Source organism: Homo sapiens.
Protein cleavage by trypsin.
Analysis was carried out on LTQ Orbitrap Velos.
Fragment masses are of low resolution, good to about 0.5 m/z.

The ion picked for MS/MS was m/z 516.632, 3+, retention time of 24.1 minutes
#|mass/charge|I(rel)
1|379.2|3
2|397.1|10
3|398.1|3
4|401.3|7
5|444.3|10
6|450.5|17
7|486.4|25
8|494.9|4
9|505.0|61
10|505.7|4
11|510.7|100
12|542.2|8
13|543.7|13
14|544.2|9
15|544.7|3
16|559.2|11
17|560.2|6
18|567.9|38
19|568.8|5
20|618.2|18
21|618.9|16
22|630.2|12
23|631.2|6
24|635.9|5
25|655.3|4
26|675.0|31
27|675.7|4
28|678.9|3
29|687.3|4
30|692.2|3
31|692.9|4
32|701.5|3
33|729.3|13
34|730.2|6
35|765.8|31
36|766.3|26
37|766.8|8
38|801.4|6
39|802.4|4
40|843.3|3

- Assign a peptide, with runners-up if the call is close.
  YTVPVMRAAWLIK - highly likely

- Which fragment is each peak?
  510.7 (parent-H2O³⁺); 630.2 (y5); 559.2 (y4); 544.2 (y9²⁺); 542.2 (b5-H2O or y4-NH3); 631.2 (y5+i); 494.9 (y8²⁺)

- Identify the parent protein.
  Mediator of RNA polymerase II transcription subunit 12 (MED12, Q93074), residues 149 to 161.